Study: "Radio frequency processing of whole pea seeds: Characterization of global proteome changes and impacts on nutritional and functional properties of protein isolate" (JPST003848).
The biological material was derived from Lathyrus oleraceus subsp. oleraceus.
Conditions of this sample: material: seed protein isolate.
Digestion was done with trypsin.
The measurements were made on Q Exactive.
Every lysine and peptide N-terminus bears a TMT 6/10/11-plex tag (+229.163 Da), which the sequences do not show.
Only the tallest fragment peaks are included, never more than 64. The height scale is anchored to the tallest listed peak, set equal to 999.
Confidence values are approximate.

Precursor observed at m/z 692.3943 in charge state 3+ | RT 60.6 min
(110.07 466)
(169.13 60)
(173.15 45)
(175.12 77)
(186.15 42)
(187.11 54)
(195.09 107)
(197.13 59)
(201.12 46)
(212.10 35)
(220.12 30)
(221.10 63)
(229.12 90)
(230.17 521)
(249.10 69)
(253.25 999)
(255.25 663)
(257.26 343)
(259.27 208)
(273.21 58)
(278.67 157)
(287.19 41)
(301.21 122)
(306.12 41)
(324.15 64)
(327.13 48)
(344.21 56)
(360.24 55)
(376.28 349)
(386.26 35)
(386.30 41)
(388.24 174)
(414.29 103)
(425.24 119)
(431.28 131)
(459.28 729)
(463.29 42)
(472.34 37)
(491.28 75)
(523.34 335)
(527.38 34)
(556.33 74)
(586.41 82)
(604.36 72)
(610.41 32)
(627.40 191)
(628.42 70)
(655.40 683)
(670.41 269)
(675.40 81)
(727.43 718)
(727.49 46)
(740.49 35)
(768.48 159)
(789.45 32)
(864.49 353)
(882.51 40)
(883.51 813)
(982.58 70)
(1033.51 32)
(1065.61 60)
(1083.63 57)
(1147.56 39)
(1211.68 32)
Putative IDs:
#1 GTAPVIDVTQHGFFK (prob. 99%)
Modified residues: only the fixed ones; Formula: C91[13C]8H153N21[15N]2O25; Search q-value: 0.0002; Protein's organism: Pisum sativum
Assignments: 110.07: Imm-H | 169.13: internal PV-CO | 195.09: internal HG | 197.13: internal PV | 201.12: internal VT | 229.12: internal ID | 230.17: intact tag | 287.19: b1 | 360.24: a2 | 376.28: y1 | 388.24: b2 | 425.24: internal PVID | 431.28: a3 | 459.28: b3 | 523.34: y2 | 556.33: b4 | 627.40: a5 | 655.40: b5 | 670.41: y3 | 727.43: y4 | 740.49: a6 | 768.48: b6 | 864.49: y5 | 883.51: b7 | 982.58: b8 | 1065.61: b9-H2O | 1083.63: b9 | 1211.68: b10